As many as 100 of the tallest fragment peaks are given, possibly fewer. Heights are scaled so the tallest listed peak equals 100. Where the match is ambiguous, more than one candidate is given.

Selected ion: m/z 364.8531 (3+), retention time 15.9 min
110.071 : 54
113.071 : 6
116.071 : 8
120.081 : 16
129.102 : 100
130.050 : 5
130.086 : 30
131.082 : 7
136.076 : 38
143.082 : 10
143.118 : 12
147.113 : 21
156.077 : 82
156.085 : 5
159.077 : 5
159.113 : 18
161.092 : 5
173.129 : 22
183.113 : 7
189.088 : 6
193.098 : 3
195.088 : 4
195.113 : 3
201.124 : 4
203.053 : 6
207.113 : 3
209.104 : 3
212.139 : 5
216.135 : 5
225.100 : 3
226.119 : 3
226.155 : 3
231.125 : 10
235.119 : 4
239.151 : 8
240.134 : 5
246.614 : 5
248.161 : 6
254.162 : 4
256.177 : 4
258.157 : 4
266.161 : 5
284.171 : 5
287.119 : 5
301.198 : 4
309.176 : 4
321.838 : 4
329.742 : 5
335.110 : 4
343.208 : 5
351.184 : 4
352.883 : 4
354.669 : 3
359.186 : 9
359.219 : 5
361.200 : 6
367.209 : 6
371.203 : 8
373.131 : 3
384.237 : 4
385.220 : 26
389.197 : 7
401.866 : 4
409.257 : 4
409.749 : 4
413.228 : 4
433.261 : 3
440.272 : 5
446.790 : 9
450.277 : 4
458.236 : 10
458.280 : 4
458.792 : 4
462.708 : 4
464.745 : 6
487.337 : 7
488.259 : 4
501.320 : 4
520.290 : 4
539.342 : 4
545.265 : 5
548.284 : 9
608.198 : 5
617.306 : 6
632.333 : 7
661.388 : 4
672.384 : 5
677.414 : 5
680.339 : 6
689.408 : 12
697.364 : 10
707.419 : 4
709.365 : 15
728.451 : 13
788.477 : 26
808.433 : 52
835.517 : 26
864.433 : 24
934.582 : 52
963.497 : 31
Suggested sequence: (+42.01)-SVRYSSSKH
Reliability: confident, 99%
PTMs: acetylation on the N-terminus; Calculated mass: 1091.5360 Da; Mass error: +1.4 ppm; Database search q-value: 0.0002; Protein match: Keratin, type I cytoskeletal 10 (KRT10, P13645); Organism: Homo sapiens; Observed mass: 1091.537 Da
Interpreted peaks: immonium H (110.071), b1 (130.050), immonium Y (136.076), y1 (156.077), a2 (201.124), y2-H2O (266.161), y2 (284.171), y8^3 (321.838), y6^2 (354.669), b3-H2O (367.209), y3 (371.203), b3 (385.220), y4 (458.236), a4 (520.290), y5 (545.265), b4 (548.284), b5-H2O (617.306), y7 (864.433), y8 (963.497)

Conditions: The sample comes from Homo sapiens. Recorded for this sample: material: primary tumor tissue (colon); clinical group: colorectal adenocarcinoma; extract: HLA class I peptides (W6/32 immunoprecipitation). Note that the peptides were measured with no protease digestion. Acquisition was done on Orbitrap Ascend.